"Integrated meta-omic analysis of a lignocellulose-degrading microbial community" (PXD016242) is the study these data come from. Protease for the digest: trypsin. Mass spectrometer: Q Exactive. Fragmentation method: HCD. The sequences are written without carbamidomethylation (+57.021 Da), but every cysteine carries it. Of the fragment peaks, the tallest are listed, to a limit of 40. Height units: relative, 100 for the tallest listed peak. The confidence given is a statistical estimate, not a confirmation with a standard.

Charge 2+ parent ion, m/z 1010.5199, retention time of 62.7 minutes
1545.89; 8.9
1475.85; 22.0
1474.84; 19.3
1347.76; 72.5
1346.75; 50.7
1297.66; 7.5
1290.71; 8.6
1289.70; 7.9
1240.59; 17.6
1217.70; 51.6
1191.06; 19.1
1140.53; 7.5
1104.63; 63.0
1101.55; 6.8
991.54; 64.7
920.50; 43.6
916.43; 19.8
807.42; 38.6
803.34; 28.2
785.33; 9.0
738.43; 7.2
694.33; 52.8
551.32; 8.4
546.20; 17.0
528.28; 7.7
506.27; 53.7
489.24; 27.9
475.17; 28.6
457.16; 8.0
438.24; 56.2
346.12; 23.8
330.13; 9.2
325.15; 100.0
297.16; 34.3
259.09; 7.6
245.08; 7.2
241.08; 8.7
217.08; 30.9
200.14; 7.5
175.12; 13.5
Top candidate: TDEEAKELLALLGMPFSR
Estimated confidence: good, 90%
Molecular formula: C89H146N22O29S; Theoretical neutral mass: 2019.0347 Da; Precursor mass error: -4.7 ppm; Share of listed intensity explained: 73%; Source protein: Large ribosomal subunit protein uL5 (rplE, L7VVJ5); Location: 162-179; Taxon: Thermoclostridium stercorarium; Precursor neutral mass: 2019.025 Da; Stretches of unproven order: T1-D2, G13-M14, P15-S17
Peak annotations: 175.12: y1 | 506.27: y4 | 694.33: y6 | 807.42: y7 | 920.50: y8 | 991.54: y9 | 1104.63: y10 | 1217.70: y11 | 1346.75: y12 | 1474.84: y13 | 1545.89: y14 | 217.08: b2 | 346.12: b3 | 475.17: b4 | 546.20: b5 | 803.34: b7 | 916.43: b8 | 489.24: y4-NH3 | 457.16: b4-H2O | 785.33: b7-H2O | 200.14: internal-AK | 241.08: internal-EE-H2O | 245.08: internal-DE | 259.09: internal-EE | 330.13: internal-EEA | 1347.76: y12 13C | 1475.85: y13 13C